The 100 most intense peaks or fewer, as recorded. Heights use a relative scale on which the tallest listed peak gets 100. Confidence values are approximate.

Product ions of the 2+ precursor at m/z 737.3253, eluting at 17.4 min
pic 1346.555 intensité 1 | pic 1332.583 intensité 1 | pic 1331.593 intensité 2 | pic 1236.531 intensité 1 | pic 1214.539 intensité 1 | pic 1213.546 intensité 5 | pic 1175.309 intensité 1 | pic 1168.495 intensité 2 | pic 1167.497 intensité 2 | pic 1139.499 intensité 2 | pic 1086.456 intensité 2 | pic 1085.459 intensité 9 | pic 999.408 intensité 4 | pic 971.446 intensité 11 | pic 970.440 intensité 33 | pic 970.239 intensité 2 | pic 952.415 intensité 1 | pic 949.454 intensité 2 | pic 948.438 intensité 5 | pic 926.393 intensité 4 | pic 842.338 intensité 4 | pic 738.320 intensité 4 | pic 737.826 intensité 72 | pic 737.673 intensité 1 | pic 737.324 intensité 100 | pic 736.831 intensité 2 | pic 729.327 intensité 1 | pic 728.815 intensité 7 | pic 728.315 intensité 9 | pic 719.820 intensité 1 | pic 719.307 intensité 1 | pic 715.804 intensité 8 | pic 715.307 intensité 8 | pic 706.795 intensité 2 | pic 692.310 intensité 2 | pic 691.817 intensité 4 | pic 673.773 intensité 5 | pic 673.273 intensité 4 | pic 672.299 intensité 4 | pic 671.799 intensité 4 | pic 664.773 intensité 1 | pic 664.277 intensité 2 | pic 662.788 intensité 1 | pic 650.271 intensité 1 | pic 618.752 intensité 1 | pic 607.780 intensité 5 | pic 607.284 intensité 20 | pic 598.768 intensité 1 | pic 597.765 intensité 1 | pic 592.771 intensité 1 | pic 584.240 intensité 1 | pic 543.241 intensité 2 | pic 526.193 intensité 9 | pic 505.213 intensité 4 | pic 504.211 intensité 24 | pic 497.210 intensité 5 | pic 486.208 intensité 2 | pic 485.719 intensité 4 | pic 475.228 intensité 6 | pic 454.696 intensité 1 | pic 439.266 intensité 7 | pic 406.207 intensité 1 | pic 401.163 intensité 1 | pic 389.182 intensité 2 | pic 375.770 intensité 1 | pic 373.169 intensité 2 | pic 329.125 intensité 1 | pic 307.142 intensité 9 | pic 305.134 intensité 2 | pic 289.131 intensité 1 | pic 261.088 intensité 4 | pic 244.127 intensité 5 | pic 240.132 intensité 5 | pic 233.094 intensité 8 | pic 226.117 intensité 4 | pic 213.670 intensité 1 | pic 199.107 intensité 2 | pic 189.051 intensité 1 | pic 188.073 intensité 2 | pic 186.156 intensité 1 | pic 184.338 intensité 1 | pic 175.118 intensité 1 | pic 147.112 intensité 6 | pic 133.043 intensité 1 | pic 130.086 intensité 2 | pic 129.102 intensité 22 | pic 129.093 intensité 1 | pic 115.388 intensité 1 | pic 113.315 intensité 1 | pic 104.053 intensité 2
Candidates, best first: unassigned
Measured neutral mass: 1472.636 Da

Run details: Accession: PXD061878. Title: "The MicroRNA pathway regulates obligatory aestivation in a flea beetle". Derived from Psylliodes chrysocephalus. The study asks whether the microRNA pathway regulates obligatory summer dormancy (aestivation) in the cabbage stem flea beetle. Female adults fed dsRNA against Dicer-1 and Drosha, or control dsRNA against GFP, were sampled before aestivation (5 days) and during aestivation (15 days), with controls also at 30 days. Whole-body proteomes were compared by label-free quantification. The peptides come from proteins digested with trypsin. Fragmentation was carried out by HCD, with Q Exactive as the instrument.